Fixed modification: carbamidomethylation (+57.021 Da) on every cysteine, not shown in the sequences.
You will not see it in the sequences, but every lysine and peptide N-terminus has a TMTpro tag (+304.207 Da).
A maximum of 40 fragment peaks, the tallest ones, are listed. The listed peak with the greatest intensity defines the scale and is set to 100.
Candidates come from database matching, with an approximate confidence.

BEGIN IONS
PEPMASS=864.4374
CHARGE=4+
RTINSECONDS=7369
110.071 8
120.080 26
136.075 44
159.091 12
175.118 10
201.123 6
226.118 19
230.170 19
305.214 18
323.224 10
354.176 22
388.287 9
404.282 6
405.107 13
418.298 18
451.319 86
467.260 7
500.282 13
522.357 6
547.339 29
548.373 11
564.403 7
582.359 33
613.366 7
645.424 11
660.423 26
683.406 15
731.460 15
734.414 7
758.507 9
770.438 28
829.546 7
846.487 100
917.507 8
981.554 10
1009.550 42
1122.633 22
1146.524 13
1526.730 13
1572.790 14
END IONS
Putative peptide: LELADYLCEDPQQLSLEDTFSTMK [confident, 99%]
Modifications: only the fixed ones
Formula: C139[13C]14H242N30[15N]4O51S2
Theoretical neutral mass: 3453.7181 Da
Explained intensity: 77%
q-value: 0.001
Interpreted peaks:
y(1) 451.319
y(2) 582.359
y(3) 683.406
y(4) 770.438
y(5) 917.507
b(1) 418.298
b(2) 547.339
b(3) 660.423
b(4) 731.460
b(5) 846.487
b(6) 1009.550
b(7) 1122.633
b(10) 1526.730
a(6) 981.554
int LS 201.123
int PQ 226.118
int PQQ 354.176
int CED 405.107
int PQQL 467.260
Imm-F 120.080
Imm-Y 136.075
whole tag 305.214
Probable co-eluting peptide: VQLLATWQELCQSDLPLDR, 3+, precursor 863.79. Ions: y(1) 175.118, y(4) 500.282, y(5) 613.366, b(3) 645.424, b(4) 758.507, b(5) 829.546

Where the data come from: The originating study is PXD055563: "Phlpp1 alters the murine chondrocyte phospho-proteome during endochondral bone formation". Sample: Mus musculus. Sample details: material: chondrocytes; extract: total protein (unenriched); fraction: 12. Cleavage enzyme: trypsin. For these measurements the instrument was Orbitrap Fusion Lumos.